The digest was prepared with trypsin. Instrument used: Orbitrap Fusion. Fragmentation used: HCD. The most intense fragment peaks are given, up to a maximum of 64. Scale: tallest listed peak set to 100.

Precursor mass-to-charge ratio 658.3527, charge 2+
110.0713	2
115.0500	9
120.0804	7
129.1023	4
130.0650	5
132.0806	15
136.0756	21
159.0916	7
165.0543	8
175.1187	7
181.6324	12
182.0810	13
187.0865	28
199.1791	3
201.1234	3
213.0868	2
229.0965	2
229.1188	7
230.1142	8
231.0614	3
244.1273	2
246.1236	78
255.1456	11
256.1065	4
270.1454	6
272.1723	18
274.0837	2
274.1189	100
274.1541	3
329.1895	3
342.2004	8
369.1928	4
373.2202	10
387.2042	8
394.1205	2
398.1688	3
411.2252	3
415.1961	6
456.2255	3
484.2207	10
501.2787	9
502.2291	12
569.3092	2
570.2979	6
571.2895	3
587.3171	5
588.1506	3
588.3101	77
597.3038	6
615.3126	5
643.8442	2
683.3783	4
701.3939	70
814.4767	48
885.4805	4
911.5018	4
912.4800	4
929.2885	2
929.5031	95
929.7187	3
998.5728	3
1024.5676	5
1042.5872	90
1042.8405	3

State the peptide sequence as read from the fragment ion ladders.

The 2+ precursor ion, m/z 658.3527, has neutral mass 1314.691 Da.

Series: y; read from: C-terminus; start: water plus a proton (19.018):
y1 175.1187: +156.1009 = R
y2 272.1723: +97.0536 = P
y3 373.2202: +101.0479 = T
y4 501.2787: +128.0585 = Q
y5 588.3101: +87.0314 = S
y6 701.3939: +113.0838 = L/I
y7 814.4767: +113.0828 = L/I
y8 929.5031: +115.0264 = D
y9 1042.5872: +113.0841 = L/I
Remaining mass between the last y ion and MH+: 273.11 = maybe S + W; order not shown

b series read N-terminus first; origin at a proton (1.007):
b2 274.1189: +273.1116 = maybe S + W; order not shown
b3 387.2042: +113.0853 = L/I
b4 502.2291: +115.0249 = D
b5 615.3126: +113.0835 = L/I

Combined: [gap 273.1116]LDLLSQTPR. These steps give only the mass of each gap. L stands for leucine or isoleucine, which have the same mass.

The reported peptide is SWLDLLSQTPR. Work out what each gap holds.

273.1116 = SW (calculated 273.111)
Total: 1314.693 Da calculated, 1314.691 Da from the precursor.

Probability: 99%
Ions assigned:
- 159.0916: imm W
- 175.1187: y1
- 201.1234: internal LS
- 229.1188: internal LD
- 230.1142: internal QT
- 246.1236: a2
- 255.1456: y2-NH3
- 256.1065: b2-H2O
- 272.1723: y2
- 274.1189: b2
- 342.2004: internal LDL
- 369.1928: b3-H2O
- 373.2202: y3
- 387.2042: b3
- 415.1961: internal WLD
- 484.2207: b4-H2O
- 501.2787: y4
- 502.2291: b4
- 570.2979: y5-H2O
- 571.2895: y5-NH3
- 587.3171: a5
- 588.3101: y5
- 597.3038: b5-H2O
- 615.3126: b5
- 683.3783: y6-H2O
- 701.3939: y6
- 814.4767: y7
- 911.5018: y8-H2O
- 912.4800: y8-NH3
- 929.5031: y8
- 1042.5872: y9